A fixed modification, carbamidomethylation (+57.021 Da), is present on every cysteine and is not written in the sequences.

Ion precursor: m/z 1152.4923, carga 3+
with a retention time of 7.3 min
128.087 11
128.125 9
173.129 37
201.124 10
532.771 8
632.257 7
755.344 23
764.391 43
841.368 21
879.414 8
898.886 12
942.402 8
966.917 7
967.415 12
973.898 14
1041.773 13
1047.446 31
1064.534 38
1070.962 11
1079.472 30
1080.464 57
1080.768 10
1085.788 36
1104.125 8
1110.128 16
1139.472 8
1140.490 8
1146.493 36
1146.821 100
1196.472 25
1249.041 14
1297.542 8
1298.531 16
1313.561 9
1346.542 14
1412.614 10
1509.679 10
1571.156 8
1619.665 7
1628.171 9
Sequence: SLNGGSDAQESNHPQHN[Deamidated]GDSNEDGKDSREASSK
Estimated probability: 45%
Close rivals: SLNGGSDAQESN[Deamidated]HPQHNGDSNEDGKDSREASSK (prob. 30%); SLN[Deamidated]GGSDAQESNHPQHNGDSNEDGKDSREASSK (prob. 10%)
The site of the modification is ambiguous.
Protein: PC4 and SFRS1-interacting protein (Psip1, Q99JF8)
Location: 475-507
What each peak is under the best match: 173.13 (a2), 201.12 (b2), 532.77 (y10++), 755.34 (y14++), 764.39 (y7), 841.37 (y16++), 879.41 (y8), 898.89 (y17++), 967.42 (y18++), 973.90 (b19++), 1064.53 (y10), 1070.96 (y20-H2O++), 1085.79 (y31+++), 1146.49 (precursor-H2O+++), 1146.82 (precursor-NH3+++), 1196.47 (b23++), 1249.04 (y23++), 1297.54 (b13), 1313.56 (y24++), 1346.54 (b26++), 1509.68 (y14), 1571.16 (y30++), 1619.67 (y31-NH3++), 1628.17 (y31++)

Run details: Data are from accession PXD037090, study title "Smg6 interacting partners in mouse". The sample was taken from Mus musculus. The study asks how the NMD endonuclease SMG6 acts in male germ cells and whether it links to the chromatoid body and the piRNA pathway. Testis lysates from adult mice were immunoprecipitated with anti-SMG6, anti-SMG7 or rabbit IgG control, and the bound proteins were identified by mass spectrometry. Adult mouse testis lysate in nondenaturing buffer; IP with anti-SMG6, anti-SMG7 or rabbit IgG on Dynabeads Protein G; washed; nanoLC (C18, 30 min gradient) Orbitrap MS with HCD data-dependent acquisition. Sample details: material: chromatoid body from testis; genotype: control (Smg6 floxed, Ngn3-Cre negative); extract: DDX4 immunoprecipitation (chromatoid body isolation). Proteins were proteolysed with trypsin. These are HCD spectra acquired on LTQ Orbitrap Elite.